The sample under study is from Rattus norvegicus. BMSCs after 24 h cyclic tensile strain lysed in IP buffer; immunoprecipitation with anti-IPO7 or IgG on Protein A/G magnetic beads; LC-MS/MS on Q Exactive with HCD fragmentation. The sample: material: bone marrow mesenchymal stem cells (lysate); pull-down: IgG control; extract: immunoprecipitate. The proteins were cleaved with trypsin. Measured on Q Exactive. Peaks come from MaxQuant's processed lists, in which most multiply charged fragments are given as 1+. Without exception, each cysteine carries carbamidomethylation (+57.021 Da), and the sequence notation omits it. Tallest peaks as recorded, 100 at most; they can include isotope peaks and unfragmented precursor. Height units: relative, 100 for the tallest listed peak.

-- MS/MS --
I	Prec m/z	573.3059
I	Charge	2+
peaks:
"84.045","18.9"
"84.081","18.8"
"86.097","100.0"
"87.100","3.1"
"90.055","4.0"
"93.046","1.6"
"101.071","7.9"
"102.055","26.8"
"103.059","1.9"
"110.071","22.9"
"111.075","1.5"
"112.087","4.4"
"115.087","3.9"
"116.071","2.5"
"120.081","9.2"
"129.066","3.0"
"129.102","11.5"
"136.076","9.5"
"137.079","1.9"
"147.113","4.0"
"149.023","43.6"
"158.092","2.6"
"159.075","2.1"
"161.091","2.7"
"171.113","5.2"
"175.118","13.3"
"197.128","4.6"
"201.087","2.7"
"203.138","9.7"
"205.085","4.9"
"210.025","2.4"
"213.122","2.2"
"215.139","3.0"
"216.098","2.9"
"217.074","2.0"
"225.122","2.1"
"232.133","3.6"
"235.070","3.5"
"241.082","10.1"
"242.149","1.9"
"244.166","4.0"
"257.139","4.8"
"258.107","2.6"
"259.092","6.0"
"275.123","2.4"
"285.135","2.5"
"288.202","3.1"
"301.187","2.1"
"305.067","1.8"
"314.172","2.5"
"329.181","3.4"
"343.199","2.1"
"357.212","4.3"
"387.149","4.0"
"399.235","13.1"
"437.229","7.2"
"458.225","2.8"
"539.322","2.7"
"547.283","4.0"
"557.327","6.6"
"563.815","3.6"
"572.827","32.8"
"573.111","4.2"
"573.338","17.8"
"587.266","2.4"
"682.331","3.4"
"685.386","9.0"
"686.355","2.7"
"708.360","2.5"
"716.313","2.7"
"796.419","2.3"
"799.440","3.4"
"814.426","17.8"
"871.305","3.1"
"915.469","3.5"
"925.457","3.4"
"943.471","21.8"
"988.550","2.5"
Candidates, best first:
- KVESLQEEIA: 99%
Modifications: none; Chemical formula: C49H84N12O19; Calculated mass: 1144.5976 Da; Precursor mass error: -0.3 ppm; Matched intensity: 46%; Bonds covered: 6 of 9; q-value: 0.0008; Taxon: Rattus norvegicus
Peaks accounted for: 84.05 imm. E-H2O, 84.08 imm. K-NH3, 86.10 imm. L/I, 87.10 imm. L/I M+1, 90.06 y1, 101.07 imm. Q, 102.06 imm. E, 103.06 imm. E M+1, 203.14 y2, 314.17 y3-H2O, 329.18 int(SLQ), 343.20 b6++, 357.21 b3, 387.15 int(QEE), 458.23 int(ESLQ), 539.32 b5-H2O, 557.33 b5, 685.39 b6, 796.42 b7-H2O, 814.43 b7, 915.47 a8, 925.46 b8-H2O, 943.47 b8